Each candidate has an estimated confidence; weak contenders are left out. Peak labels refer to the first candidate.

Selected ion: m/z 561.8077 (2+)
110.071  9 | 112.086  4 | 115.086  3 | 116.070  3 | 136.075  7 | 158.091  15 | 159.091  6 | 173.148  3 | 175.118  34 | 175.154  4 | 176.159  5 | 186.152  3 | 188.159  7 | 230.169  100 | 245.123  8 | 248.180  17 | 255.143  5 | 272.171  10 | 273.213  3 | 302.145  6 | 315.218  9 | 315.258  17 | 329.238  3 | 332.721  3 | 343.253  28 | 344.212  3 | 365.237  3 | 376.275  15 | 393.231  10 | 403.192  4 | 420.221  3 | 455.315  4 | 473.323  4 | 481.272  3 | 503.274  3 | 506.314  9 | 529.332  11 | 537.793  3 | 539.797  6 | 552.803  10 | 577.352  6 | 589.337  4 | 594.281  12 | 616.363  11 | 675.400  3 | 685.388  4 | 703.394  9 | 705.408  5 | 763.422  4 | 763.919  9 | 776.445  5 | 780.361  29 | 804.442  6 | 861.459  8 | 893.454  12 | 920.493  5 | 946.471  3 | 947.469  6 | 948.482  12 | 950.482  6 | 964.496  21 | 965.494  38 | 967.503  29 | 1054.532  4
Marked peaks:
m/z 175.118: y1
m/z 420.221: y4
m/z 594.281: y6
m/z 780.361: y7
m/z 343.253: b1
m/z 529.332: b2
m/z 616.363: b3
m/z 703.394: b4
m/z 804.442: b5
m/z 861.459: b6
m/z 158.091: y1-NH3
m/z 245.123: y2-NH3
m/z 302.145: y3-NH3
m/z 403.192: y4-NH3
m/z 685.388: b4-H2O
m/z 315.258: a1
m/z 675.400: a4
m/z 776.445: a5
m/z 552.803: p-H2O^2
m/z 112.086: immonium R-NH3
m/z 159.091: immonium W
m/z 230.169: intact tag
Ranking:
1. [+229.1629]-LWSSTGSR	secure, 99%
Calculated monoisotopic mass: 1121.6032 Da
Cleavages seen: 7 of 7
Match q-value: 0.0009
From protein: Polyribonucleotide nucleotidyltransferase 1, mitochondrial (Pnpt1, Q8K1R3)
Residues: 38-45
Species: Mus musculus
Cleavage: one end was not made by the enzyme

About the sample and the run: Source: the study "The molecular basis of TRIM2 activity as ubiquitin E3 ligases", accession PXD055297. The study covers Homo sapiens and Mus musculus. Experimental condition: method: TMT isobaric labelling, high pH reversed-phase fractionation, nanoLC-MS/MS DDA; fraction: fraction 3. Cleaved with trypsin. Fragmentation type: HCD.